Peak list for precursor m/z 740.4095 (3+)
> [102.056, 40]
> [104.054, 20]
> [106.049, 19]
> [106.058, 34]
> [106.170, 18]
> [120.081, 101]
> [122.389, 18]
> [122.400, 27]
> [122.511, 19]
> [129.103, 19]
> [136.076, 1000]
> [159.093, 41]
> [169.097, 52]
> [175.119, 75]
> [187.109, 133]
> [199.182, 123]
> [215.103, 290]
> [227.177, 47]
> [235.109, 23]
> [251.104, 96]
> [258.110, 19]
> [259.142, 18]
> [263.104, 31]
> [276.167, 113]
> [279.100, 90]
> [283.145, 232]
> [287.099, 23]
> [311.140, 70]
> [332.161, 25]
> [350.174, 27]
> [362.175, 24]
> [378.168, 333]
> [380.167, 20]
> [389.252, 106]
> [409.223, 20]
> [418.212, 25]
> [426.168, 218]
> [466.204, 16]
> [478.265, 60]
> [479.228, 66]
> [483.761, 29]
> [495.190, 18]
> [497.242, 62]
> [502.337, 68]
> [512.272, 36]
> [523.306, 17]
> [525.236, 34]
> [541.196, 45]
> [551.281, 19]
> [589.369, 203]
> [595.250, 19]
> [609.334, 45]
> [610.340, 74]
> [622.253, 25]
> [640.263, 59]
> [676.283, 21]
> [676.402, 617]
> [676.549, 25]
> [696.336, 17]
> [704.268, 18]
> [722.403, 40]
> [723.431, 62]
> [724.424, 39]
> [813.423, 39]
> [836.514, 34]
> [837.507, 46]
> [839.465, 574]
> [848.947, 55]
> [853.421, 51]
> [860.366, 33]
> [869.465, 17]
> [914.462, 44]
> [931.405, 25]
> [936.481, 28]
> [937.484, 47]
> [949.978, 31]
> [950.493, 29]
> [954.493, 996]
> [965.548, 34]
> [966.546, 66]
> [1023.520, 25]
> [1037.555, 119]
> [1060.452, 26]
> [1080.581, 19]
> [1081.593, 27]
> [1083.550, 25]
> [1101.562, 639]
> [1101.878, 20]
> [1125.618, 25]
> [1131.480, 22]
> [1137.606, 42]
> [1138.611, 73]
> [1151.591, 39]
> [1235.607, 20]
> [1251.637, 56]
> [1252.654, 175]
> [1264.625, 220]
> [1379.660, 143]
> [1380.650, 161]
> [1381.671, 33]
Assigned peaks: 175.119: y1, 478.265: y9²⁺, 1125.618: y11, 853.421: b8, 483.761: b9²⁺, 1023.520: b10, 512.272: b10²⁺, 1151.591: b12, 311.140: b6-H2O²⁺, 418.212: b8-H2O²⁺, 102.056: E immonium, 104.054: M immonium
Match: HGIEAMTIIGAGLPEEGLAAIR
Conf.: good
Modified residues: none
Error: +12.9 ppm
Share of listed intensity explained: 5%
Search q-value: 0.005
Protein: HDIG domain protein (DVU_2058, Q72AD9)
Protein's organism: Nitratidesulfovibrio vulgaris
Residues the ladder does not order: H1-I8, P14-I21
Probably co-isolated: VDYFDYSSLLTR (2+, m/z 739.87): 215.103: b2, 276.167: y2, 378.168: b3, 389.252: y3, 502.337: y4, 525.236: b4, 589.369: y5, 640.263: b5, 676.402: y6, 839.465: y7, 954.493: y8, 1101.562: y9, 1264.625: y10, 1379.660: y11

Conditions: Species in the dataset: Nitratidesulfovibrio vulgaris str. Hildenborough and Methanococcus maripaludis S2. The sample: material: whole cells; medium: CCMA medium, anaerobic, 37 °C; time: stationary phase. Digestion: trypsin. Mass spectrometer Orbitrap Exploris 480, fragmentation HCD.